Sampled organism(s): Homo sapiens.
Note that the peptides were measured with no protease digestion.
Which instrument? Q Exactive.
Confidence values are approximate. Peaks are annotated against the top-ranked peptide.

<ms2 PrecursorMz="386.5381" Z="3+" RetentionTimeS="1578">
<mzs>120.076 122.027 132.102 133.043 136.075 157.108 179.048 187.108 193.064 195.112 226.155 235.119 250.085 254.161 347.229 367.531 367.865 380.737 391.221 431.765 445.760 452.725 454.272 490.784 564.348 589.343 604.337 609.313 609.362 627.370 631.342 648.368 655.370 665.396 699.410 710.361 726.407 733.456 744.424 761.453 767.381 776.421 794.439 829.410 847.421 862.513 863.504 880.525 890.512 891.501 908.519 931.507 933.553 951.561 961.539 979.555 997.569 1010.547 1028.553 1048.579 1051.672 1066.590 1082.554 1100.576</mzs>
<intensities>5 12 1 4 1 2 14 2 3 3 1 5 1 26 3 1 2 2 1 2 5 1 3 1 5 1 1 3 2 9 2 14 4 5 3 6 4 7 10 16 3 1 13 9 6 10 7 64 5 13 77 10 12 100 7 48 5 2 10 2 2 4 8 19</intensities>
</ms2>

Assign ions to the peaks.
[(179.048, "y2 +CG"), (250.085, "y3 +A"), (767.381, "y7"), (452.725, "y8^2 +H"), (254.161, "b2 +RP"), (391.221, "b3 +H"), (648.368, "b5 +TR"), (761.453, "b6 +L"), (908.519, "b7 +F"), (979.555, "b8 +A"), (187.108, "b3-H2O^2"), (631.342, "b5-NH3"), (744.424, "b6-NH3"), (890.512, "b7-H2O"), (891.501, "b7-NH3"), (445.760, "b7-H2O^2"), (961.539, "b8-H2O"), (733.456, "a6"), (880.525, "a7"), (951.561, "a8"), (235.119, "PH internal")]

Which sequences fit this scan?
RPHTRLFACG (confidence 99%)
Probable second peptide in the scan: KPHETYRLL (3+), giving y1 132.102, b2 226.155, y4 564.348, y5 665.396, y6 794.439, y8 1028.553